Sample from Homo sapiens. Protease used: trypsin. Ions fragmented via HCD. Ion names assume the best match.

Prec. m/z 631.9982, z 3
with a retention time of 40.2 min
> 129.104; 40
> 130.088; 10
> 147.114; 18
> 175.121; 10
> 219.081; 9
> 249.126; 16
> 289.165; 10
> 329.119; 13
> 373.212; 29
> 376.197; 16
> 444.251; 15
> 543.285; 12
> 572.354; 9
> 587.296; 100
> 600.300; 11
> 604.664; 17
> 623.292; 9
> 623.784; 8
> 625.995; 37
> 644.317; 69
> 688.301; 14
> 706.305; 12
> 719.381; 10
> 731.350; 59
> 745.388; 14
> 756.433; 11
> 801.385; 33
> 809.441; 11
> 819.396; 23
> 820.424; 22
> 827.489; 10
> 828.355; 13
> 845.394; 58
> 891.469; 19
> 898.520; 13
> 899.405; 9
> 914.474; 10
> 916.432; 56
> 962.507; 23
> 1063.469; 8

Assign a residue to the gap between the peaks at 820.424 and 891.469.
Observed 71.045, residue mass 71.037, matched to alanine (A).

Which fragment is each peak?
147.114 y1 +K; 373.212 y3 +PE; 444.251 y4 +A; 719.381 y6 +M[Oxidation]K; 820.424 y7 +T; 891.469 y8 +A; 962.507 y9 +A; 745.388 y14^2; 809.441 y15^2 +K; 706.305 b6; 819.396 b7 +I; 129.104 y1-H2O; 130.088 y1-NH3; 756.433 y7-CH4SO; 688.301 b6-H2O; 801.385 b7-H2O; 914.474 b8-H2O; 249.126 a2; 625.995 precursor-H2O^3

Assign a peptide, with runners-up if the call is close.
EFKGDEILAATM[Oxidation]KAPEK - confident, 99%
Probably mixed in: LSM[Oxidation]ANSGPNSNR, 2+, precursor 632.30. Ions: 175.121 y1; 289.165 y2; 376.197 y3; 587.296 y5; 644.317 y6; 731.350 y7; 845.394 y8; 916.432 y9; 1063.469 y10